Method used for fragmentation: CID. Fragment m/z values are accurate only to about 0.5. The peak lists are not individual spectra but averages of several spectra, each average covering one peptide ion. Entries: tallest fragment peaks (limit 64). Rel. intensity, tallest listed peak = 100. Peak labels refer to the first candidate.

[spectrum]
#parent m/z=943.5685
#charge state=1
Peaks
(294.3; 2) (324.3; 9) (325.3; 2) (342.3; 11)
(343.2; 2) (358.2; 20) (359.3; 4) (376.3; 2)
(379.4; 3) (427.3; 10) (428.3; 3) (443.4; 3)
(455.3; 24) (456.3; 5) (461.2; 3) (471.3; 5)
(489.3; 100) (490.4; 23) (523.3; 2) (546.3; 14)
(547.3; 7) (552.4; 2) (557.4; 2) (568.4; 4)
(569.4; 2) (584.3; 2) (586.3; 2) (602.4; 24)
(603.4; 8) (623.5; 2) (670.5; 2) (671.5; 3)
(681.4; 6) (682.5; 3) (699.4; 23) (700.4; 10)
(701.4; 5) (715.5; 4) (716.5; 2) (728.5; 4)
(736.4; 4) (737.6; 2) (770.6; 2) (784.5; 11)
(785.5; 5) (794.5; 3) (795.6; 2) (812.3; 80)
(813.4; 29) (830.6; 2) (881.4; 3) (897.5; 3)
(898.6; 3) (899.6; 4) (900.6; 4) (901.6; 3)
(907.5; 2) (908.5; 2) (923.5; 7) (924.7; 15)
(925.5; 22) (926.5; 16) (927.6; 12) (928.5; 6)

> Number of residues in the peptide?
The peptide has 8 residues.

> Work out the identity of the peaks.
489.3 is y4, 602.4 is y5 +I, 342.3 is b3 +MPI, 455.3 is b4 +I, 699.4 is b6 +PF, 681.4 is b6-H2O, 427.3 is a4, 784.5 is a7, 812.3 is b7 or y7, 925.5 is precursor-H2O, 456.3 is b4 isotope, 490.4 is y4 isotope, 603.4 is y5 isotope, 682.5 is b6-H2O isotope, 700.4 is b6 isotope

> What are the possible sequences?
MPIIPFLL, probability 98%

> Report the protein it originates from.
Very-long-chain enoyl-CoA reductase (Tecr, Q64232), residues 301 to 308.